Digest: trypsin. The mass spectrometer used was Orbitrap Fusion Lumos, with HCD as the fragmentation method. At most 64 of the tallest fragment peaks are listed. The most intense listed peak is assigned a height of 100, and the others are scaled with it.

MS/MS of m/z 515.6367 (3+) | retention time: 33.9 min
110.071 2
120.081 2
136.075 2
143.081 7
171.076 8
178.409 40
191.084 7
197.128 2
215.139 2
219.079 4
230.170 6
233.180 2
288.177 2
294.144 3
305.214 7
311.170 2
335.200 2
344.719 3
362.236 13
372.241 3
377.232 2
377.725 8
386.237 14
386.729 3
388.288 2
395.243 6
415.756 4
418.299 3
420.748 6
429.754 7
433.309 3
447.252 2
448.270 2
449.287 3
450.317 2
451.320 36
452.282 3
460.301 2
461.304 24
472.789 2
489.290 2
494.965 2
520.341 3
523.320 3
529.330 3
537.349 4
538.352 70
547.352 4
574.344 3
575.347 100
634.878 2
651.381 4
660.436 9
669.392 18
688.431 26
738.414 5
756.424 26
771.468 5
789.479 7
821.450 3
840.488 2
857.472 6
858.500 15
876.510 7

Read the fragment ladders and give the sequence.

The neutral mass of the precursor (m/z 515.6367, 3+) is 1543.888 Da.

Stepping through the y ions from the C-terminus, beginning from water plus a proton (19.018):
y1 451.320: +432.302 = K(+304.21)
y2 538.352: +87.032 = S
y3 669.392: +131.040 = M
y4 756.424: +87.032 = S
y5 857.472: +101.048 = T
What is left from the last y ion to MH+: 687.42 = an unread stretch

b series, reading in from the N-terminus, initial value a proton (1.007):
b1 362.236: +361.229 = G with the terminal +304.21
b2 461.304: +99.068 = V
b3 575.347: +114.043 = N
b4 688.431: +113.084 = L/I
b5 789.479: +101.048 = T
b6 876.510: +87.031 = S
The whole peptide (MH+ - H2O) lies 650.37 above the last b ion, matching an unread stretch

With a calculated mass of 1543.889 Da, (+304.21)-GVNLTSMSK(+304.21) is the matched peptide. The steps do not tell L from I, so the letters chosen there are not shown by the ladders.

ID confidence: secure
Annotation: 191.084 = internal-SM-CO, 197.128 = internal-LT-H2O, 215.139 = internal-LT, 219.079 = internal-SM, 305.214 = tag ion, 335.200 = y3++, 362.236 = b1, 433.309 = a2, 451.320 = y1, 461.304 = b2, 520.341 = y2-H2O, 538.352 = y2, 547.352 = a3, 575.347 = b3, 651.381 = y3-H2O, 660.436 = a4, 669.392 = y3, 688.431 = b4, 738.414 = y4-H2O, 756.424 = y4, 771.468 = b5-H2O, 789.479 = b5, 857.472 = y5, 858.500 = b6-H2O, 876.510 = b6